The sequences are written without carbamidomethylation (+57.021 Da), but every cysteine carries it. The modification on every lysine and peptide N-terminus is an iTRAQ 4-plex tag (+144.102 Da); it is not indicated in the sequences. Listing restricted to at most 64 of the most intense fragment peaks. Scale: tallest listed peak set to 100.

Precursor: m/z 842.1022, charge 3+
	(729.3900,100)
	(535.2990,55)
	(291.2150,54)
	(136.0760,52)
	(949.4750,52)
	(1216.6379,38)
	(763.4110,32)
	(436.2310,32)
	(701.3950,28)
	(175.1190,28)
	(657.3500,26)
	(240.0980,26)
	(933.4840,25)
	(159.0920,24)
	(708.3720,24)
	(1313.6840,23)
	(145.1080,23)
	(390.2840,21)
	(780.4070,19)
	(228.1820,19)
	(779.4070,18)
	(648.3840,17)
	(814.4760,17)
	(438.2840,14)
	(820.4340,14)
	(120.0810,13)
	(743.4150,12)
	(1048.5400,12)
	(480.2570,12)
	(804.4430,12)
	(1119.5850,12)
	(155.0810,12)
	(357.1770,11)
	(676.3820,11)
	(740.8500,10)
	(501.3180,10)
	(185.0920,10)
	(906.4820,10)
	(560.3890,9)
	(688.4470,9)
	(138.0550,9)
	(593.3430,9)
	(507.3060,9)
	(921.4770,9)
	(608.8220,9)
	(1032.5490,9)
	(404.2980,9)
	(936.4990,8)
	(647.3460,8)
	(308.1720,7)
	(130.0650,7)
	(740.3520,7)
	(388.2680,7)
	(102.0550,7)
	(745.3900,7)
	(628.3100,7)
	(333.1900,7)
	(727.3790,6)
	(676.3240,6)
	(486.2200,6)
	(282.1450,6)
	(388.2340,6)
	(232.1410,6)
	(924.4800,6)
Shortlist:
1) YQVLDGEVYPPSVEQASVLMR 0.99
Mods: only the fixed ones
Calculated monoisotopic mass: 2523.2801 Da
Share of listed intensity explained: 50%
Species: Mus musculus
Order taken from the database: A16-M20
Marked peaks: [(535.2990, "b(3)"), (136.0760, "immonium Y"), (949.4750, "b(7)"), (1216.6379, "y(11)"), (763.4110, "b(5)"), (436.2310, "b(2)"), (175.1190, "y(1)"), (657.3500, "y(12)^2"), (933.4840, "y(8)"), (1313.6840, "y(12)"), (145.1080, "whole tag"), (779.4070, "y(14)-18^2"), (648.3840, "b(4)"), (820.4340, "b(6)"), (1048.5400, "b(8)"), (804.4430, "y(7)"), (1119.5850, "y(10)"), (357.1770, "internal-VEQ"), (676.3820, "y(6)"), (185.0920, "internal-PS"), (507.3060, "a(3)"), (921.4770, "a(7)"), (608.8220, "y(11)^2"), (1032.5490, "y(9)"), (308.1720, "b(1)"), (102.0550, "immonium E"), (282.1450, "internal-PPS")]

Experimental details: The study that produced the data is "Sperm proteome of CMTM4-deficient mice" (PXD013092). Sample from Mus musculus. Digestion of the proteins employed trypsin. Instrument for these spectra: Q Exactive.